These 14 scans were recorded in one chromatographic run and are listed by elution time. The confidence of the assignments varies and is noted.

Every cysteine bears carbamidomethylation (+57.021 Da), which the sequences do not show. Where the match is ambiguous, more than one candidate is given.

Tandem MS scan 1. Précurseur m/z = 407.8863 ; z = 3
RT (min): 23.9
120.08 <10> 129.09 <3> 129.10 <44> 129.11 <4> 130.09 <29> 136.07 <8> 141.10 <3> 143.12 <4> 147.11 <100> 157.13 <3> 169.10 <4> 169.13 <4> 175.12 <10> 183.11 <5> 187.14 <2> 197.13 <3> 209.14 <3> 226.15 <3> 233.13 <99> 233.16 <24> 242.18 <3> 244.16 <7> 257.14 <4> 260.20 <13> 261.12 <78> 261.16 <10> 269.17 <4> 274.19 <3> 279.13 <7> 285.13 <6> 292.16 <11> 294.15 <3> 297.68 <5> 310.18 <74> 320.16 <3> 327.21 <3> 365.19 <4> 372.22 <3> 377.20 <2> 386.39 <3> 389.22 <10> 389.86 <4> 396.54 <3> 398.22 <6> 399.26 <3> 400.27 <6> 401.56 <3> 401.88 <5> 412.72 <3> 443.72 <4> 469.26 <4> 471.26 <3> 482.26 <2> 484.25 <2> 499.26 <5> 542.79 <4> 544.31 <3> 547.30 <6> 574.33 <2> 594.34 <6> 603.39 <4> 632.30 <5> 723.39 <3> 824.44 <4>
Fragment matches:
mz,ion
147.11,y1 +K
244.16,y2 +P
400.27,y3 +R
269.17,y4(2+) +H
594.34,y5 +G
297.68,y5(2+)
723.39,y6 +E
824.44,y7 +T
412.72,y7(2+)
469.26,y8(2+) +L
542.79,y9(2+) +F
285.13,b2 +HF
398.22,b3 +L
499.26,b4 +T
129.10,y1-18
130.09,y1-17
226.15,y2-18
257.14,a2
401.88,precursor-18(3+)
120.08,imm F
129.11,imm R
First choice: HFLTEGHRPK (high)
Mods: none
Theoretical neutral mass: 1220.6414 Da
Explained intensity: 37%

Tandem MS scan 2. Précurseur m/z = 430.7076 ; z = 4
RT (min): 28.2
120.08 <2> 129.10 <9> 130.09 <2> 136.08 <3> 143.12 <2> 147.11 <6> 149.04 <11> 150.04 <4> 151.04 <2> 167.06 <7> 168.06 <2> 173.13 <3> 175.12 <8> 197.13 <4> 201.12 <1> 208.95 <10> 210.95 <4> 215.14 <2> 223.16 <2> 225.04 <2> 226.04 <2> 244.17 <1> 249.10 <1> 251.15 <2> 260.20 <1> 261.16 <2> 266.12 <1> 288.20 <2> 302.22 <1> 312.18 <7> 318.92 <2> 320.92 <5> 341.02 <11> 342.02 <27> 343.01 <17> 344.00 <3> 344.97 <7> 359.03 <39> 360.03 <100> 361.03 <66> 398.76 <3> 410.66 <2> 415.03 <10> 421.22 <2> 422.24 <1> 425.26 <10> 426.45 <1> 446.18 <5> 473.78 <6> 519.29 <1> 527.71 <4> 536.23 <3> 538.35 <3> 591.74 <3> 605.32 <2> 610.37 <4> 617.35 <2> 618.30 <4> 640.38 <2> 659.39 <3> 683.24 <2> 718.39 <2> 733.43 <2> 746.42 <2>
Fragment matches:
mz,ion
175.12,y1 +R
312.18,y2 +H
425.26,y3 +I
538.35,y4 +I
519.29,y8(2+)
266.12,b2 +HQ
683.24,b6
410.66,b7(2+) +H
446.18,b8(2+) +A
527.71,b9(2+) +Y
591.74,b10(2+) +Q
249.10,b2-17
426.45,precursor-17(4+)
136.08,imm Y
First choice: HQADACHAYQIIHR (fairly high)
Mods: only the fixed ones
Theoretical neutral mass: 1718.8060 Da
Explained intensity: 11%

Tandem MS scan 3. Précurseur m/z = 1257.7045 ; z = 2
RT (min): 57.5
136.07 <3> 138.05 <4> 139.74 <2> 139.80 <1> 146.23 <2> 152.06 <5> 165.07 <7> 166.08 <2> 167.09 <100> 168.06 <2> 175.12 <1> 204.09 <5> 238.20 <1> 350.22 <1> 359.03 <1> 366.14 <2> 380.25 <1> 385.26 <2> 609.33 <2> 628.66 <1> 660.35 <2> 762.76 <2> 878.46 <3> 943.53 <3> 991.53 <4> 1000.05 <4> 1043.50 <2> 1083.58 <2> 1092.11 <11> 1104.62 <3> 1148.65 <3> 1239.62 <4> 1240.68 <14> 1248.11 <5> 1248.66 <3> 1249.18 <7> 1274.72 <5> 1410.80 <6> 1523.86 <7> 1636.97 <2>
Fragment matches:
mz,ion
175.12,y1 +R
609.33,y5
1240.68,y11
1410.80,y13 +GL
1523.86,y14 +L
1636.97,y15 +I
1000.05,y18(2+) +PQH
1092.11,y20(2+) +PS
1148.65,y21(2+) +L
878.46,b8
991.53,b9 +I
1104.62,b10 +L
1274.72,b12 +GL
1083.58,y20-17(2+)
1249.18,precursor-17(2+)
660.35,int PSPQHI
136.07,imm Y
First choice: FALPSPQHILGLPVGQHIYLSAR (fairly high)
Mods: none
Theoretical neutral mass: 2513.3907 Da
Explained intensity: 34%

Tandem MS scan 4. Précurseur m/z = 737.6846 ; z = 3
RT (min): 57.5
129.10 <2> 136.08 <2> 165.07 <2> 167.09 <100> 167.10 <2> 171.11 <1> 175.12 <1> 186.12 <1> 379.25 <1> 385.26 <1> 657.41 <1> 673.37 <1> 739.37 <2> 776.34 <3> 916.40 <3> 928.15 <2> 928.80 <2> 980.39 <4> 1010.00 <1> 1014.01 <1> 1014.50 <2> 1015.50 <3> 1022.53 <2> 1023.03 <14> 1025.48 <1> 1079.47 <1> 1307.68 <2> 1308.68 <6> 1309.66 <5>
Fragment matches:
mz,ion
175.12,y1 +R
776.34,y6
980.39,y8 +GM(ox)
1079.47,y9 +V
171.11,b2 +VA
673.37,b7
916.40,y8-64
1014.50,b11-17
136.08,imm Y
First choice: VAAQGFVVGAMTVGM(ox)GYSMYR (fairly high)
Mods: oxidation on M15
Theoretical neutral mass: 2210.0323 Da
Explained intensity: 11%

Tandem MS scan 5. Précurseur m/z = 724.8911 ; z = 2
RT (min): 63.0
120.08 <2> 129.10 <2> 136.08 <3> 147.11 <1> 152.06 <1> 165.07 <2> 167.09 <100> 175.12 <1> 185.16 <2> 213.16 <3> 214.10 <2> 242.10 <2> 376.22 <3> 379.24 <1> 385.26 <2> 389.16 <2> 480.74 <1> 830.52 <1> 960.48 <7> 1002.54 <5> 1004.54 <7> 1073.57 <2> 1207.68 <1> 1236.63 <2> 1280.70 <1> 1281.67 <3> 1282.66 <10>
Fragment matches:
mz,ion
147.11,y1 +K
960.48,y8
480.74,y8(2+)
1073.57,y9 +L
1236.63,y10 +Y
213.16,b2 +VL
376.22,b3 +Y
129.10,y1-18
185.16,a2
120.08,imm F
136.08,imm Y
First choice: VLYLPSFFTYAK (fairly high)
Mods: none
Theoretical neutral mass: 1447.7751 Da
Explained intensity: 16%

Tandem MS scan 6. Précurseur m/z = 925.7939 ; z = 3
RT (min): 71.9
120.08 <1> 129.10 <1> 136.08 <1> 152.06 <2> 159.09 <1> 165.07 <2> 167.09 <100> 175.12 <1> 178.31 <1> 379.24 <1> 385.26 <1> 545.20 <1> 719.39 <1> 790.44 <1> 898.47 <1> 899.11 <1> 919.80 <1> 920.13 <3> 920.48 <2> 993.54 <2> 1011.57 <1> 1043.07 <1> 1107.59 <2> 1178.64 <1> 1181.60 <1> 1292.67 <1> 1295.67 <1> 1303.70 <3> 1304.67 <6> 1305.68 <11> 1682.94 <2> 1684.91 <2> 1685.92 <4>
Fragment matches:
mz,ion
175.12,y1 +R
719.39,y6
790.44,y7 +A
1304.67,y12
993.54,y17(2+)
1043.07,y18(2+) +V
1107.59,y19(2+) +E
1295.67,y22(2+) +DNF
545.20,b5-17
919.80,precursor-18(3+)
920.13,precursor-17(3+)
120.08,imm F
159.09,imm W
First choice: QGDNFEVWERPLSGLAWAVAM(ox)INR (fairly high)
Mods: oxidation on M21
Theoretical neutral mass: 2774.3599 Da
Explained intensity: 14%

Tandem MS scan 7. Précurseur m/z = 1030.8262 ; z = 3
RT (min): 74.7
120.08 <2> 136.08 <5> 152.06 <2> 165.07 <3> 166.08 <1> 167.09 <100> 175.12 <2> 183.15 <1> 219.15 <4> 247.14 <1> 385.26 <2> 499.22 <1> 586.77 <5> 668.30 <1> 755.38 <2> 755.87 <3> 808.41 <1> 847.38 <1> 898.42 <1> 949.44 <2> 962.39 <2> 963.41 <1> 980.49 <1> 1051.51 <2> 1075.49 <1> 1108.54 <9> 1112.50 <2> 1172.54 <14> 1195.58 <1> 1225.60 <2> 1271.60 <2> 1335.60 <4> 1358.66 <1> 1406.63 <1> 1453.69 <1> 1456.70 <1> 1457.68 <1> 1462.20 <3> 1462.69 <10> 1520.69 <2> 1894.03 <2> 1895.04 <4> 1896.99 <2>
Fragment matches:
mz,ion
175.12,y1 +R
847.38,y6
962.39,y7 +D
1075.49,y8 +L
1172.54,y9 +P
586.77,y9(2+)
1335.60,y10 +Y
668.30,y10(2+)
1406.63,y11 +A
1520.69,y12 +N
247.14,b2 +FV
1195.58,b11
1108.54,y9-64
1271.60,y10-64
219.15,a2
120.08,imm F
136.08,imm Y
First choice: FVPSSLSWYGAYLVNAYPLDM(ox)SQYFR (fairly high)
Mods: oxidation on M21
Theoretical neutral mass: 3089.4633 Da
Explained intensity: 27%

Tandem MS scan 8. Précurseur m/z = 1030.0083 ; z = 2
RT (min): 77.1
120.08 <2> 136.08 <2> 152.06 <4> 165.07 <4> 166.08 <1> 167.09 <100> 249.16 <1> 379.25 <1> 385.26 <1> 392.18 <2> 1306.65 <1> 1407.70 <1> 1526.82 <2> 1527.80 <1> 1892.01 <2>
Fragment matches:
mz,ion
1306.65,y11
1407.70,y12 +T
392.18,b3 +YLD
249.16,a2
120.08,imm F
136.08,imm Y
First choice: YLDLFTSFISLYNTSM(ox)K (low)

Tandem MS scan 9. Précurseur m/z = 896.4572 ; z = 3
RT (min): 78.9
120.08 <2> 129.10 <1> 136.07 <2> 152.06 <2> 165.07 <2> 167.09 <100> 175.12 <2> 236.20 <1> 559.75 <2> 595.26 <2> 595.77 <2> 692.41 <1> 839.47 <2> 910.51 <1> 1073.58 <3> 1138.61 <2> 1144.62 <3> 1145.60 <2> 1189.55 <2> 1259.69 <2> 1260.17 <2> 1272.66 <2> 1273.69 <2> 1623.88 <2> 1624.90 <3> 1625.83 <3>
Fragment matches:
mz,ion
175.12,y1 +R
692.41,y5
839.47,y6 +F
910.51,y7 +A
1073.58,y8 +Y
1144.62,y9 +A
1272.66,y10 +Q
559.75,b11(2+)
1189.55,b12 +A
595.26,b12(2+)
120.08,imm F
136.07,imm Y
595.77,b12(2+) M+1
First choice: TSEHM(ox)AAAGVFALLQAYAFLQYLR (fairly high)
Mods: oxidation on M5
Theoretical neutral mass: 2686.3577 Da
Explained intensity: 17%

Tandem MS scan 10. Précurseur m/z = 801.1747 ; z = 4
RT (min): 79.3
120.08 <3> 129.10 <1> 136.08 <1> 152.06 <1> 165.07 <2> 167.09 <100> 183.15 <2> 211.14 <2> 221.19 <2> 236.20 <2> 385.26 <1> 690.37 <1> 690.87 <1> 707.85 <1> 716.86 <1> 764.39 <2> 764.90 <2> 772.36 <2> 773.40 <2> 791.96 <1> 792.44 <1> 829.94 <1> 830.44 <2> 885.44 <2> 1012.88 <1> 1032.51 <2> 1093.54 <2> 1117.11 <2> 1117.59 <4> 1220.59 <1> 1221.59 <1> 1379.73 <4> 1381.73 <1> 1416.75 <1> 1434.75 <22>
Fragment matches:
mz,ion
772.36,y6
885.44,y7 +L
1032.51,y8 +F
1220.59,y10 +ST
716.86,b13(2+)
829.94,b15(2+) +LI
129.10,y1-18
707.85,b13-18(2+)
120.08,imm F
136.08,imm Y
830.44,b15(2+) M+1
1221.59,y10 M+1
First choice: TPAIIYSVHTM(ox)TTLIPILSTFLFEDFSK (fairly high)
Mods: oxidation on M11
Theoretical neutral mass: 3200.6719 Da
Explained intensity: 11%

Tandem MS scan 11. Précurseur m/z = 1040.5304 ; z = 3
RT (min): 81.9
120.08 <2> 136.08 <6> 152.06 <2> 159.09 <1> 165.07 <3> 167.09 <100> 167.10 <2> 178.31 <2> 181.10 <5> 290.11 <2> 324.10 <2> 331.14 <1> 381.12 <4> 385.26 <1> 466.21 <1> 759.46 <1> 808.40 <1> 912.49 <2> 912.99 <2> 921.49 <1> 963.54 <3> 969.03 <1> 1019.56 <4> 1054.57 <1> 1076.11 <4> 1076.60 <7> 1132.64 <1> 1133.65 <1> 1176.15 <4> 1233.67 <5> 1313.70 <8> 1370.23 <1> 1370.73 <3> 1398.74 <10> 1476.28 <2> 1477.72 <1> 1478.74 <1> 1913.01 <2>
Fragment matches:
mz,ion
759.46,y7
963.54,y9 +GF
912.49,y16(2+)
969.03,y17(2+) +I
1019.56,y18(2+) +T
1076.11,y19(2+) +I
1132.64,y20(2+) +I
1176.15,y21(2+) +S
1233.67,y22(2+) +D
1313.70,y23(2+) +C
1370.23,y24(2+) +L
1398.74,y25(2+) +G
1478.74,y26(2+) +C
324.10,b2 +YC
381.12,b3 +G
331.14,int CGL
120.08,imm F
136.08,imm Y
912.99,y16(2+) M+1
1370.73,y24(2+) M+1
First choice: YCGLCDSIITIYREEGILGFFAGLVPR (high)
Mods: only the fixed ones
Theoretical neutral mass: 3118.5620 Da
Explained intensity: 33%

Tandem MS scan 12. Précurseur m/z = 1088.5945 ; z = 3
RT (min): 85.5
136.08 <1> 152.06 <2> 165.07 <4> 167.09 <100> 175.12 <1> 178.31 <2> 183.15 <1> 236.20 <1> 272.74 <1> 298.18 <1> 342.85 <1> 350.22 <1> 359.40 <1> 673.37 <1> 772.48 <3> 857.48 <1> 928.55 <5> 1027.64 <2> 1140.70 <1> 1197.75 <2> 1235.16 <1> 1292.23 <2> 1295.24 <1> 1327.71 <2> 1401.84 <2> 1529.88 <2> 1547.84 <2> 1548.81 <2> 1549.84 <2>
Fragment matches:
mz,ion
175.12,y1 +R
772.48,y8
928.55,y10 +GV
1027.64,y11 +V
1140.70,y12 +L
1197.75,y13 +G
1401.84,y15 +GF
1529.88,y17 +GA
298.18,b3 +PLS
857.48,b8
1327.71,b12
183.15,a2
136.08,imm Y
First choice: PLSDFILALKDNPYFGAGFGLVGVGTALALAR (fairly high)
Mods: none
Theoretical neutral mass: 3262.7754 Da
Explained intensity: 17%

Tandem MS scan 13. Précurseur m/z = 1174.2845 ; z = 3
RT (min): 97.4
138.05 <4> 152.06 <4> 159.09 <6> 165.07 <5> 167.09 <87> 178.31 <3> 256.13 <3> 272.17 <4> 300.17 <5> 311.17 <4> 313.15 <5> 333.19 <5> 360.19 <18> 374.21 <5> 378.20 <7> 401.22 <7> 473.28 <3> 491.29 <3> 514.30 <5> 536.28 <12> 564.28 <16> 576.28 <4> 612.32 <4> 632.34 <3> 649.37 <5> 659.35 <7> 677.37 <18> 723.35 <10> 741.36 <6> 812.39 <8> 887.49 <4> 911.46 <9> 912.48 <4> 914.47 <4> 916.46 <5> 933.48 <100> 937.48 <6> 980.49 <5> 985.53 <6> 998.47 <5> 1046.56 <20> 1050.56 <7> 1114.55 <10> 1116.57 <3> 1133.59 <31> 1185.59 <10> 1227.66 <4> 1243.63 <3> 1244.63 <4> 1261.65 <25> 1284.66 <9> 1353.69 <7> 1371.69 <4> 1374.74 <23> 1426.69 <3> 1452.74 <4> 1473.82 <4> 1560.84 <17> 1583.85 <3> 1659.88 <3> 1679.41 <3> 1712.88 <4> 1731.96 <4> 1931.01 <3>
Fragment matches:
mz,ion
333.19,y3 +TGR
576.28,y5 +NE
723.35,y6 +F
933.48,y8 +PI
1046.56,y9 +I
1133.59,y10 +S
1261.65,y11 +Q
1374.74,y12 +I
1473.82,y13 +V
1560.84,y14 +S
1659.88,y15 +V
1931.01,y18 +AEA
1679.41,y30(2+)
378.20,b3 +YTL
564.28,b4 +W
677.37,b5 +I
887.49,b7 +PL
1050.56,b8 +Y
916.46,y8-17
1116.57,y10-17
1243.63,y11-18
1244.63,y11-17
1227.66,y23-17(2+)
360.19,b3-18
659.35,b5-18
536.28,a4
649.37,a5
272.17,int LW-28
300.17,int LW
374.21,int PLY
401.22,int TLW
514.30,int TLWI
612.32,int PLGCLA
159.09,imm W
First choice: YTLWIPLYPLGCLAEAVSVIQSIPIFNETGR (high)
Mods: only the fixed ones
Theoretical neutral mass: 3519.8476 Da
Explained intensity: 63%

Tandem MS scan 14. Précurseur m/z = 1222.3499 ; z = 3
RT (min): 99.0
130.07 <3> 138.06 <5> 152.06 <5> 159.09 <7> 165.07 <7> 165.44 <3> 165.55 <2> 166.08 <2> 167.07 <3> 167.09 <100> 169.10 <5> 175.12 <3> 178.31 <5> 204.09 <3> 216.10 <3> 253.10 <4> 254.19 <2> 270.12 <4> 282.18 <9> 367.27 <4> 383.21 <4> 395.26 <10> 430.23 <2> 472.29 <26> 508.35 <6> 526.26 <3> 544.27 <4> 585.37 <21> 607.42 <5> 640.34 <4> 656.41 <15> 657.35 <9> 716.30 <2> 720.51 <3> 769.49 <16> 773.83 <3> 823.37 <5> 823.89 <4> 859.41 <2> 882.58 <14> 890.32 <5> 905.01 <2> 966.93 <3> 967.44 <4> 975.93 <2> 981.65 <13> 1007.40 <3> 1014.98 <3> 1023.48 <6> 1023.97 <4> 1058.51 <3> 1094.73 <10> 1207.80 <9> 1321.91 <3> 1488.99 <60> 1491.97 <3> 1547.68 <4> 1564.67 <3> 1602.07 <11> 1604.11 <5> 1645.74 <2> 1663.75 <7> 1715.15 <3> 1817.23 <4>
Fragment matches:
mz,ion
175.12,y1 +R
472.29,y4 +PSL
585.37,y5 +L
656.41,y6 +A
769.49,y7 +I
882.58,y8 +L
981.65,y9 +V
1094.73,y10 +L
1207.80,y11 +I
1488.99,y14 +PAI
1602.07,y15 +L
1715.15,y16 +I
430.23,b4
544.27,b5 +N
657.35,b6 +I
859.41,b8 +SD
1058.51,b10 +AQ
1564.67,b14
1663.75,b15 +V
526.26,b5-18
640.34,b6-17
1645.74,b15-18
169.10,int PA
216.10,int TN
282.18,int LPA
395.26,int ILPA
508.35,int PAIIL
607.42,int PAIILV
159.09,imm W
First choice: LTNTNISDAQEM(ox)ETVWTILPAIILVLIALPSLR (high)
Mods: oxidation on M12
Theoretical neutral mass: 3664.0161 Da
Explained intensity: 56%

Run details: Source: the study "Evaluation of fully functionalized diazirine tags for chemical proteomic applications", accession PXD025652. The specimen is from Homo sapiens. Proteins were cut into peptides with trypsin. Acquired on Orbitrap Fusion Lumos with HCD.